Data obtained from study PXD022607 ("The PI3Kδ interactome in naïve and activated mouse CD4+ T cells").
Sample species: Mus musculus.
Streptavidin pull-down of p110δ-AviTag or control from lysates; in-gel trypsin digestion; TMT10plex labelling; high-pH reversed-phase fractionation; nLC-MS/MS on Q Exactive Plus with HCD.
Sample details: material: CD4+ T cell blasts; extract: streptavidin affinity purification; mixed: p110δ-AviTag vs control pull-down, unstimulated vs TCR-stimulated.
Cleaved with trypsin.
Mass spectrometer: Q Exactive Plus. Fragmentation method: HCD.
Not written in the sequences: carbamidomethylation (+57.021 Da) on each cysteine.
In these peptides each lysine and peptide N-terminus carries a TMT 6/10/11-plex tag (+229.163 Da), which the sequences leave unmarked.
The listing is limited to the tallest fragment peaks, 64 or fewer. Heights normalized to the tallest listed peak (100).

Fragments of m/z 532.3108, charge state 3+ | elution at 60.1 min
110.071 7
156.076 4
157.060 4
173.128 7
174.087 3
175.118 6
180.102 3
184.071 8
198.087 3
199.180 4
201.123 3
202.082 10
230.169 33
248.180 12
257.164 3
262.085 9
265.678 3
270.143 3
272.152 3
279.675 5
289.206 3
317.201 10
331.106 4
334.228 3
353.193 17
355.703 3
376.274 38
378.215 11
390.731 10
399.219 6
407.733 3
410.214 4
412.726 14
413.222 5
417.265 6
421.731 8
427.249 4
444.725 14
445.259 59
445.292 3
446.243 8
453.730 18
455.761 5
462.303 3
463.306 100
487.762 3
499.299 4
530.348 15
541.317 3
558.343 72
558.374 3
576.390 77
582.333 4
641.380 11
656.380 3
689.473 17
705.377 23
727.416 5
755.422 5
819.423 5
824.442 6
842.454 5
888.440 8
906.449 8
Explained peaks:
376.27	y1 +K
463.31	y2 +S
576.39	y3 +L
689.47	y4 +L
317.20	b1 +S
445.26	b2 +Q
558.34	b3 +I
705.38	b4 +M[Oxidation]
819.42	b5 +N
906.45	b6 +S
445.29	y2-H2O
558.37	y3-H2O
427.25	b2-H2O
541.32	b3-NH3
641.38	b4-CH4SO
755.42	b5-CH4SO
842.45	b6-CH4SO
888.44	b6-H2O
289.21	a1
417.27	a2
530.35	a3
173.13	int(SL-CO)
174.09	int(NS-CO)
184.07	int(NS-H2O)
201.12	int(SL)
202.08	int(NS)
262.09	int(M[Oxidation]N)
230.17	cleaved tag
Suggested sequence: SQIM[Oxidation]NSLLSK, probability 99%
Molecular formula: C63[13C]8H125N15[15N]2O21S; Calculated monoisotopic mass: 1593.9166 Da; Precursor mass error: -3.8 ppm; Protein's organism: Mus musculus